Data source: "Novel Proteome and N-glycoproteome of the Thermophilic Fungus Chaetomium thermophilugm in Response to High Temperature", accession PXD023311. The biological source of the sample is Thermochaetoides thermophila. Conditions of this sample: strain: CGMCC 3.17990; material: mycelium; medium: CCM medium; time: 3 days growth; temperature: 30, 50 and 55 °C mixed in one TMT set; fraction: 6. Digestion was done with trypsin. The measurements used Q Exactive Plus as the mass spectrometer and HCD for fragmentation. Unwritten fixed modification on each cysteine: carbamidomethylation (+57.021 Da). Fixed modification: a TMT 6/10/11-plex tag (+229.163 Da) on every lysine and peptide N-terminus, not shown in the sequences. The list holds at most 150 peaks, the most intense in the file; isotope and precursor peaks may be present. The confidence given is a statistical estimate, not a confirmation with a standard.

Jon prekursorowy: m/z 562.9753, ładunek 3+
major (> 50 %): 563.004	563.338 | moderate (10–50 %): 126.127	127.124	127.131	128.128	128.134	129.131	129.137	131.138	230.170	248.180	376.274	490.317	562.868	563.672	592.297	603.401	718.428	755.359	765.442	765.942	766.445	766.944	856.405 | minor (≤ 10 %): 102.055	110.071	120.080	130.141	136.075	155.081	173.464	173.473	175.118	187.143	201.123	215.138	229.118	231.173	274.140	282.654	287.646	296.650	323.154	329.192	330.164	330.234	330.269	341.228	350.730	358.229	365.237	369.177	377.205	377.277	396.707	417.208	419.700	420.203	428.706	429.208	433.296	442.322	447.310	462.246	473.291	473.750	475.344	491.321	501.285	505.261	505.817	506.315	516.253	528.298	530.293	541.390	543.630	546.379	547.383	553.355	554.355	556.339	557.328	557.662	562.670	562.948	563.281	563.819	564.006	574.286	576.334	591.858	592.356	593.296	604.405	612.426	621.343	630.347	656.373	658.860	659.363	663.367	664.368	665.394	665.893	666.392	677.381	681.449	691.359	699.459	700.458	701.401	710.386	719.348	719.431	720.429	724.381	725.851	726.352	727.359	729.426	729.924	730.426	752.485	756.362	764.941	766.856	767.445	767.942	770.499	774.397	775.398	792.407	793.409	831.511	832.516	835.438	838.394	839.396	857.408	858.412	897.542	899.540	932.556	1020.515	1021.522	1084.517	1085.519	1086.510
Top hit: M(ox)QSYTLDLNK
Confidence: high
Molecular formula: C68[13C]8H125N15[15N]2O23S; Theoretical neutral mass: 1685.9064 Da; Error: -1.4 ppm; Matched intensity: 39%; Cleavages seen: 9 of 9; Protein match: Succinate dehydrogenase [ubiquinone] iron-sulfur subunit, mitochondrial (CTHT_0054850, G0SBU7); Location: 74-83; Taxon: Chaetomium thermophilum; Observed mass: 1685.904 Da; Residues whose order the peaks leave open: none
Identified fragments:
126.127	tag reporter
127.124	tag reporter
127.131	tag reporter
128.128	tag reporter
128.134	tag reporter
129.131	tag reporter
129.137	tag reporter
130.141	tag reporter
131.138	tag reporter
136.075	immonium Y
230.170	cleaved tag
231.173	cleaved tag 13C
330.164	TLD internal
376.274	y(1)
377.205	b(1)
377.277	y(1) 13C
473.291	y(2)-NH3
490.317	y(2)
491.321	y(2) 13C
505.261	b(2)
528.298	b(3)-CH4SO
574.286	b(3)-H2O
592.297	b(3)
593.296	b(3) 13C
603.401	y(3)
604.405	y(3) 13C
691.359	b(4)-CH4SO
701.401	y(4)-NH3
718.428	y(4)
719.431	y(4) 13C
720.429	y(4) 13C2
727.359	a(4)
755.359	b(4)
756.362	b(4) 13C
792.407	b(5)-CH4SO
793.409	b(5)-CH4SO 13C
831.511	y(5)
832.516	y(5) 13C
838.394	b(5)-H2O
839.396	b(5)-H2O 13C
856.405	b(5)
857.408	b(5) 13C
858.412	b(5) 13C2
932.556	y(6)
1020.515	b(7)-CH4SO
1021.522	b(7)-CH4SO 13C
1084.517	b(7)
1085.519	b(7) 13C